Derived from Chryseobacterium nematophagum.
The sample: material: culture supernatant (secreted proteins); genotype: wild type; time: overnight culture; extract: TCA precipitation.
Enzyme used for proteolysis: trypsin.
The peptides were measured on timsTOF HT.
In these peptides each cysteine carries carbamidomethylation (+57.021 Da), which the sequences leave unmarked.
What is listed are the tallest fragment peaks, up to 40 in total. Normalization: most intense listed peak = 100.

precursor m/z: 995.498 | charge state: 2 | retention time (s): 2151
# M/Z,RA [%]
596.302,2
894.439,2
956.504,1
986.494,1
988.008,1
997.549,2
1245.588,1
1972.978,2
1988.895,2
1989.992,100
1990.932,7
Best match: ATGTTSILHVDQDEYIAR
ID confidence: 0.60
Lower-ranked matches: none close
Observed mass: 1988.981 Da
Fragment ions:
  894.439 y7
  986.494 prec-18^2+
  1245.588 y10
  1989.992 prec